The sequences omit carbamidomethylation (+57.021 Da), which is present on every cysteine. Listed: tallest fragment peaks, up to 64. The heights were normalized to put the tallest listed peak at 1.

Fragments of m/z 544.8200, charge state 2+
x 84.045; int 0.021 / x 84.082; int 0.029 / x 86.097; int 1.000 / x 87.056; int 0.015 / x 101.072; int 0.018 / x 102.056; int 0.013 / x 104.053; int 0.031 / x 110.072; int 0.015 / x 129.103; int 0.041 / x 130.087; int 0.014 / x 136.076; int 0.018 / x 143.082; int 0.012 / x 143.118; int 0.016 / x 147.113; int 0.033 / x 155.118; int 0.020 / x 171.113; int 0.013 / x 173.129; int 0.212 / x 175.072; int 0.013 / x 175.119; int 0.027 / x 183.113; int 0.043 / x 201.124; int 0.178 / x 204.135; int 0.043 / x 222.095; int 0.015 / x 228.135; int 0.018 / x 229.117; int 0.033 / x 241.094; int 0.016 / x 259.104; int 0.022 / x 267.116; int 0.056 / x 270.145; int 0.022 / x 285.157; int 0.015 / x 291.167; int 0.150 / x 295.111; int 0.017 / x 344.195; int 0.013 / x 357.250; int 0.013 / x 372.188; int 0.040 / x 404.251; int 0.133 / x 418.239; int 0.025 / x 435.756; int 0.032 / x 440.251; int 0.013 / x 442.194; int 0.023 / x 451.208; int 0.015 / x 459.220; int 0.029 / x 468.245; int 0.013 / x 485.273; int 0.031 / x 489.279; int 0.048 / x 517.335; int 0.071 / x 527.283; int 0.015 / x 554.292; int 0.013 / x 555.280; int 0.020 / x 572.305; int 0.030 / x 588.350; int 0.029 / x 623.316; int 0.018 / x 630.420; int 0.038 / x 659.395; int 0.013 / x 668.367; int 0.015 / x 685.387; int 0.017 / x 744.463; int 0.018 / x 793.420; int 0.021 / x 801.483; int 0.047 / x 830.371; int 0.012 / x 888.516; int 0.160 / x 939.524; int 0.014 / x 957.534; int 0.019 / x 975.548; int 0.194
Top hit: ISSGNLIISGK
Conf.: 0.99
Calculated mass: 1087.6237 Da; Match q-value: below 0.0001; Organism: Photorhabdus laumondii; Observed mass: 1087.625 Da; Residues the ladder does not order: none
Identified fragments:
84.082 imm K-NH3
86.097 imm L/I
87.056 imm N
129.103 y1-H2O
130.087 y1-NH3
147.113 y1
173.129 a2
175.072 int. SS
183.113 b2-H2O
201.124 b2
204.135 y2
228.135 int. NL
241.094 int. SGN-H2O
259.104 int. SGN
270.145 b3-H2O
285.157 int. GNL
291.167 y3
372.188 int. SGNL
404.251 y4
435.756 y9-H2O^2+
442.194 b5-NH3
459.220 b5
517.335 y5
554.292 b6-H2O
555.280 b6-NH3
572.305 b6
630.420 y6
668.367 b7-NH3
685.387 b7
744.463 y7
801.483 y8
888.516 y9
957.534 y10-H2O
975.548 y10

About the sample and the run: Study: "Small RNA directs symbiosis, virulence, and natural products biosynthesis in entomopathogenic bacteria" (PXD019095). The sample under study is from Photorhabdus laumondii. Proteins were cut into peptides with trypsin. The spectra were recorded on Q Exactive.